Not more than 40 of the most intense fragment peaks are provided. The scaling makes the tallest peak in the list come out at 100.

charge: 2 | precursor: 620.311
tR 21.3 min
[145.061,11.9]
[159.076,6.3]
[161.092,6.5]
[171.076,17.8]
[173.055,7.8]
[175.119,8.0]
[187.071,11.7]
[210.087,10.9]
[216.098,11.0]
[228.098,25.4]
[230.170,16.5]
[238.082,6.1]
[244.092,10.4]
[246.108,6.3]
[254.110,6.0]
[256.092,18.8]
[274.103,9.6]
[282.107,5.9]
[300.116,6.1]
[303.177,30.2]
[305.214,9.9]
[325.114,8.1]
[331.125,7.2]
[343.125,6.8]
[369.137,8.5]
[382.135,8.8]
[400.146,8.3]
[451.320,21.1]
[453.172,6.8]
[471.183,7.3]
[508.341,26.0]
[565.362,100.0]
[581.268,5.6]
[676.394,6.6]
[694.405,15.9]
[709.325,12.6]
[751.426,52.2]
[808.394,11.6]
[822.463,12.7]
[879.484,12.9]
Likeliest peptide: DGTSGAGEGGK(tmtpro) - 99%
Modified residues: a TMTpro tag on K11
Intensity explained: 64%
Protein's organism: Mus musculus
Measured neutral mass: 1238.607 Da
Residues the ladder does not order: D1-G2
Matched peaks: 145.061 = a(2), 159.076 = GT internal, 173.055 = b(2), 187.071 = GE internal, 216.098 = SGA internal, 244.092 = GEG internal, 246.108 = a(3), 256.092 = b(3)-18, 274.103 = b(3), 305.214 = cleaved tag, 343.125 = b(4)-18, 400.146 = b(5)-18, 451.320 = y(1), 471.183 = b(6)-18, 508.341 = y(2), 565.362 = y(3), 676.394 = y(4)-18, 694.405 = y(4), 751.426 = y(5), 822.463 = y(6), 879.484 = y(7)

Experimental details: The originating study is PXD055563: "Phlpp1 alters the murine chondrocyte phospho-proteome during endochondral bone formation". The specimen is from Mus musculus. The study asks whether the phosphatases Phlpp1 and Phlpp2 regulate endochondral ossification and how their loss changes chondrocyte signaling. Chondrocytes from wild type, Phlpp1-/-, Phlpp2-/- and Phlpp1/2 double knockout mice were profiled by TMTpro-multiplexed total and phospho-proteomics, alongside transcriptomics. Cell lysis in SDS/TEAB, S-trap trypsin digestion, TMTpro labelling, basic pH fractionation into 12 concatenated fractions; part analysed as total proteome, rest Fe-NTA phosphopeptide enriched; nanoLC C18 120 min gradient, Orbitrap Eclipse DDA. Sample details: material: chondrocytes; extract: total protein (unenriched); fraction: 05. The protease here was trypsin.